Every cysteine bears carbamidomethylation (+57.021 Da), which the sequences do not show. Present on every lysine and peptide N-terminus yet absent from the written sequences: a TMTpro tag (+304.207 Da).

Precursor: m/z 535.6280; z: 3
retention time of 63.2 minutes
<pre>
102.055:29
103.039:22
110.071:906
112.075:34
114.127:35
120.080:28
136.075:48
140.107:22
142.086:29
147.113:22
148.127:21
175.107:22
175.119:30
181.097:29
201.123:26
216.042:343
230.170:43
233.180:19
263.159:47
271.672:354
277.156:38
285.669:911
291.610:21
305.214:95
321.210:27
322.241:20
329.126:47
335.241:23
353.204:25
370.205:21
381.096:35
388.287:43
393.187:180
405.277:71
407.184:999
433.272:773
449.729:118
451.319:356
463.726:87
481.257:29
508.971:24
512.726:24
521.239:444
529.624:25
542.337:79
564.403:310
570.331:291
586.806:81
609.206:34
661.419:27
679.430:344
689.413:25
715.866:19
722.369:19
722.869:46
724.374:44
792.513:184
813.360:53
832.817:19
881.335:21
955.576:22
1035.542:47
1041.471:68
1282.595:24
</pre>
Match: QHY(+79.97)IDLK, 99%
Elemental formula: C58[13C]14H116N13[15N]4O21P; Calculated mass: 1603.8620 Da; Error: +0.1 ppm; Matched intensity: 80%; Precursor neutral mass: 1603.862 Da
Peak annotations: 110.071 imm H; 136.075 imm Y; 216.042 imm Y(ph); 277.156 b2-NH3++; 285.669 b2++; 305.214 cleaved tag; 381.096 int(HY(+79.97)); 405.277 a1; 407.184 b3++; 433.272 b1; 451.319 y1; 463.726 b4++; 512.726 b5-NH3++; 521.239 b5++; 529.624 precursor-H2O+++; 542.337 a2; 564.403 y2; 570.331 b2; 586.806 y6++; 609.206 int(HY(+79.97)ID); 661.419 y3-H2O; 679.430 y3; 792.513 y4; 813.360 b3; 1035.542 y5; 1041.471 b5

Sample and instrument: Species sampled: Homo sapiens. Conditions of this sample: material: pancreatic cancer cells. Protein digestion was performed with trypsin. Instrument used: Orbitrap Exploris 480. Fragmentation used: HCD.